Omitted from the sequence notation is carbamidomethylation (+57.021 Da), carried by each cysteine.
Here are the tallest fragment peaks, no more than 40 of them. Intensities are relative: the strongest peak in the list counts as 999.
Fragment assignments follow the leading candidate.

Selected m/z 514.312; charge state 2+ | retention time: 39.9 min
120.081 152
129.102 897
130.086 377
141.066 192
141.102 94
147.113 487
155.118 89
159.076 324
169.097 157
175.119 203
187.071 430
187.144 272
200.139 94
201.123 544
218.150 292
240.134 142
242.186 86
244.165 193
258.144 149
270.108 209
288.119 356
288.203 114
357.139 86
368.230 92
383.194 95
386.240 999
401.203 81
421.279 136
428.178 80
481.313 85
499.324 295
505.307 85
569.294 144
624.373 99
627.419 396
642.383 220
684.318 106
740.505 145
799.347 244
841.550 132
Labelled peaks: y1 at 147.113 | y2 at 218.150 | y4 at 386.240 | y5 at 499.324 | y6 at 627.419 | y7 at 740.505 | y8 at 841.550 | y8^2 at 421.279 | b2 at 187.071 | b3 at 288.119 | b4 at 401.203 | b6 at 642.383 | y1-18 at 129.102 | y1-17 at 130.086 | y2-18 at 200.139 | y2-17 at 201.123 | y4-18 at 368.230 | b3-18 at 270.108 | b4-18 at 383.194 | b6-18 at 624.373 | a2 at 159.076 | p-18^2 at 505.307 | internal PA-28 at 141.102 | internal PA at 169.097 | internal PAA at 240.134 | internal IK at 242.186
Leading candidate: GETIKIPAAK
Assignment confidence: 99%
Not ruled out: none found
Modifications: none | Molecular formula: C46H82N12O14 | Backbone bonds with an ion: 7 of 9 | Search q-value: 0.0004 | From protein: Histone-like bacterial DNA-binding protein (hupB, Q1LE15) | Precursor neutral mass: 1026.609 Da | Termini: one end was not made by the enzyme | Residues whose order the peaks leave open: G1-E2, P7-A8

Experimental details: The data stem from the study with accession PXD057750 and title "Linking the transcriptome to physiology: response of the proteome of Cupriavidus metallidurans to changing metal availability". This sample is of Cupriavidus metallidurans CH34 origin. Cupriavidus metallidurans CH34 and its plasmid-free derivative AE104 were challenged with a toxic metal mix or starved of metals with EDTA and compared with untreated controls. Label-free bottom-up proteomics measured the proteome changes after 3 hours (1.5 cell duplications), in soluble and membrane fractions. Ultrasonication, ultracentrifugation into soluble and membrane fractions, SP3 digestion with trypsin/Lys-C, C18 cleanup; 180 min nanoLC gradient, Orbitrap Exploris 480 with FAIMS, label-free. Sample conditions: medium: Tris-buffered mineral salt medium with sodium gluconate. The proteins had been digested by trypsin. Mass spectrometer Orbitrap Exploris 480, fragmentation HCD.